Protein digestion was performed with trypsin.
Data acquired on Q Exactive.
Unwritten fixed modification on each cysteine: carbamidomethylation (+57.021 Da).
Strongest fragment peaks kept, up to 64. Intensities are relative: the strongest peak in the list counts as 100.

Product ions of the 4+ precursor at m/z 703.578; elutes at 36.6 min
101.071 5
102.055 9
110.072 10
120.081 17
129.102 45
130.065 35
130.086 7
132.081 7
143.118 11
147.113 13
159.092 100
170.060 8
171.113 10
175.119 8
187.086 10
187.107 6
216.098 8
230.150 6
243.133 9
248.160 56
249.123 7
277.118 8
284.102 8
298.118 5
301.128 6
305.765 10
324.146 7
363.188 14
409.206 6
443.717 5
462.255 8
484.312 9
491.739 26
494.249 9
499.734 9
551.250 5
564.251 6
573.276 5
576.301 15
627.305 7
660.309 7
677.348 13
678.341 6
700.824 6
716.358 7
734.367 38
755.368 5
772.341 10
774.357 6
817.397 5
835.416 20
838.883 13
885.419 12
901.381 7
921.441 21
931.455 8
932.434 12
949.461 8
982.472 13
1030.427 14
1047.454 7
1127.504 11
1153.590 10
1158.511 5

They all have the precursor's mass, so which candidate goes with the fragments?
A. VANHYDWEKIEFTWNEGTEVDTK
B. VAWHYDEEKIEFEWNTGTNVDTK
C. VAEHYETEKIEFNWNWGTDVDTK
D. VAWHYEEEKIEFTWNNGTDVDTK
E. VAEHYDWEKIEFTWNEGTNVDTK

VAWHYDEEKIEFEWNTGTNVDTK (B).

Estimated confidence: 0.99
Marked peaks:
102.055: imm(E)
110.072: imm(H)
120.081: imm(F)
129.102: y1-18
130.086: y1-17
143.118: a2
147.113: y1
159.092: imm(W)
171.113: b2
216.098: internal NT
230.150: y2-18
243.133: internal IE
248.160: y2
249.123: internal EF-28
277.118: internal EF
301.128: internal HY
324.146: internal WH
363.188: y3
409.206: y8-18(2+)
462.255: y4
494.249: b4
576.301: y5
627.305: b10-18(2+)
677.348: y6
700.824: b11(2+)
716.358: y7-18
734.367: y7
772.341: b6
774.357: b12(2+)
817.397: y8-18
835.416: y8
838.883: b13(2+)
901.381: b7
931.455: y9-18
932.434: y9-17
949.461: y9
1030.427: b8
1158.511: b9